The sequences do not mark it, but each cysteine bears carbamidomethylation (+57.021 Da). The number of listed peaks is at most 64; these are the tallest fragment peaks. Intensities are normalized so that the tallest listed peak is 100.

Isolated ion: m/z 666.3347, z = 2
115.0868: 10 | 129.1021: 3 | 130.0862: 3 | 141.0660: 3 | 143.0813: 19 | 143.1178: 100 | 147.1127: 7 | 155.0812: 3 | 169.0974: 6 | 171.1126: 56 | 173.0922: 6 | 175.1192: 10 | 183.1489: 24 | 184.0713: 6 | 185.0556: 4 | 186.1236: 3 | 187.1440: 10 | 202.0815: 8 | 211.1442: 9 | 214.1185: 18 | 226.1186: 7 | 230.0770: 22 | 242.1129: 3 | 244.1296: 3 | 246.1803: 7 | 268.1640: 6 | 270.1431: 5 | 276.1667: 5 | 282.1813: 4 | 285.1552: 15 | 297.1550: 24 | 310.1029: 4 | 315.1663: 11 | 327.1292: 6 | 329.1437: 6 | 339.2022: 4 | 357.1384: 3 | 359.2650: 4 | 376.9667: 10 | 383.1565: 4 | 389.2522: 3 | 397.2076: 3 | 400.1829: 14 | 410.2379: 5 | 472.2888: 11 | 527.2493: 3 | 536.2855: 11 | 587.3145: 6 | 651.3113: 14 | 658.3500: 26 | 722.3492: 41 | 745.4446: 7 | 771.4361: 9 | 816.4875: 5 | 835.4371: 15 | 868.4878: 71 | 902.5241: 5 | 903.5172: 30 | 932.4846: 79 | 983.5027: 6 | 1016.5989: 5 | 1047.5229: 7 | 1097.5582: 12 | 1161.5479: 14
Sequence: AVNDPIADM[Oxidation]LTR, probability 99%
PTMs: oxidation on M9 | Elemental formula: C55H94N16O20S | Matched intensity: 73% | Bonds covered: 10 of 11 | From protein: Small ribosomal subunit protein uS8 (rpsH, Q31L20) | Protein positions: 2-13 | Species: Synechococcus elongatus | Observed mass: 1330.655 Da
Peak labels: a2 = 143.1178, b2 = 171.1126, y1 = 175.1192, internal PI-28 = 183.1489, internal VN-28 = 186.1236, internal ND-28 = 202.0815, internal PI = 211.1442, internal VN = 214.1185, internal ND = 230.0770, y2 = 276.1667, internal PIA = 282.1813, b3 = 285.1552, internal NDP = 327.1292, internal VND = 329.1437, b4-17 = 383.1565, y3 = 389.2522, internal DPIA = 397.2076, b4 = 400.1829, y4-64 = 472.2888, y4 = 536.2855, y5-64 = 587.3145, y5 = 651.3113, y6-64 = 658.3500, y6 = 722.3492, y7-64 = 771.4361, y7 = 835.4371, y8-64 = 868.4878, y8 = 932.4846, y9 = 1047.5229, y10-64 = 1097.5582, y10 = 1161.5479

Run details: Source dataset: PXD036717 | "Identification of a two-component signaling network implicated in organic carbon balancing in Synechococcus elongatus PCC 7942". The sample comes from Synechococcus elongatus PCC 7942 = FACHB-805. Recorded for this sample: strain: PCC 7942; material: cells; genotype: sucrose export strain (CscB-SPS); extract: streptavidin-enriched biotinylated proteins; comparison: ManS-APEX2 bait versus parent strain without fusion. Protein cleavage by trypsin. Which instrument? Q Exactive. Fragments with a clear isotope pattern were recalculated as singly charged ions.